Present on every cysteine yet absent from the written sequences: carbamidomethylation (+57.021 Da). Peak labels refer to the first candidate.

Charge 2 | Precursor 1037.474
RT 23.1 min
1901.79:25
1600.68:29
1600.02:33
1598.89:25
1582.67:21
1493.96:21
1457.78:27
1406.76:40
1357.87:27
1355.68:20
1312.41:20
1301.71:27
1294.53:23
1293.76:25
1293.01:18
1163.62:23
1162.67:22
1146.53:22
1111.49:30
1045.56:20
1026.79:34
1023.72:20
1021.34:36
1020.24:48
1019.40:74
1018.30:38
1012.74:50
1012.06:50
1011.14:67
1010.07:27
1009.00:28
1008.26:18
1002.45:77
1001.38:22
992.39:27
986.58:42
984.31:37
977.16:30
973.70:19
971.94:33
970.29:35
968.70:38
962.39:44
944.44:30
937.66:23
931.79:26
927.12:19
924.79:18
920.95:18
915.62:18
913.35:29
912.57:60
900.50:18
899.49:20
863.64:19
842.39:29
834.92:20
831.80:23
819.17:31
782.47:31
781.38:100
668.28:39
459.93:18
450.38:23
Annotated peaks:
y4: 450.38
y6: 668.28
y7: 781.38
y8: 912.57
y13: 1355.68
y16: 1598.89
b9: 863.64
b10: 992.39
b12: 1162.67
b13: 1293.76
b14: 1406.76
b11-H2O: 1045.56
y7 M+1: 782.47
Interpretation: SFQIGADSGEAVMLSMGSMR (near certain)
Mods: none; Chemical formula: C85H140N24O30S3; Matched intensity: 22%; Bond coverage: 8 of 19

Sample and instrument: Taxon: Vibrio cholerae. Experimental condition: strain: N16961 (El Tor O1); material: culture supernatant; genotype: wild type; medium: LB broth; fraction: gel segment 10. The protease used was trypsin. Spectrometer: LTQ Orbitrap Velos. Expect fragment mass errors of up to 0.5 m/z.